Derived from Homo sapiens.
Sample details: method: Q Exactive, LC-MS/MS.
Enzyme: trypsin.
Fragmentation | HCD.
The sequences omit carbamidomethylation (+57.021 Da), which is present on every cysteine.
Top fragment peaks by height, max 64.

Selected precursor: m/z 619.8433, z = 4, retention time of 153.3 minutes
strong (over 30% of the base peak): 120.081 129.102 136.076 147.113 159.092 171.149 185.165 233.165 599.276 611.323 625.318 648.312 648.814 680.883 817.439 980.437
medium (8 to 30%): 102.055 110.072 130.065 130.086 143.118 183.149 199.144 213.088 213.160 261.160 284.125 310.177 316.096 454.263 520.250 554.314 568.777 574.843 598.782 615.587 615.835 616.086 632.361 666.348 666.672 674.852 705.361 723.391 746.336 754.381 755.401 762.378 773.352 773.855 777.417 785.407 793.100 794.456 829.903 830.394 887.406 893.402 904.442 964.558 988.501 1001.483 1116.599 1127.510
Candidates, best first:
1. VLWRFDGNKPDALGLNTRLYK | very strong
Chemical formula: C114H178N32O30; Calculated monoisotopic mass: 2475.3387 Da; Error: +2.2 ppm; Intensity explained: 47%; Bond coverage: 12 of 20; Residues whose order the peaks leave open: W3-D6, G7-N8, A12-L13, N16-L19
Fragment assignments: 680.883 y12 2+ | 120.081 imm. F | 129.102 y1-H2O | 185.165 a2 | 159.092 imm. W | 136.076 imm. Y | 147.113 y1 | 817.439 b6 | 130.086 y1-NH3 | 755.401 y19 3+ | 988.501 b8 | 284.125 PDA internal | 794.456 y6 | 213.160 b2 | 964.558 y8 | 574.843 y10 2+ | 615.835 precursor-NH3 4+ iso1 | 213.088 PD internal | 1116.599 b9 | 793.100 y20 3+ | 616.086 precursor-NH3 4+ iso2 | 615.587 precursor-NH3 4+ | 632.361 y11 2+ | 777.417 b20 3+ | 310.177 y2 | 785.407 b14 2+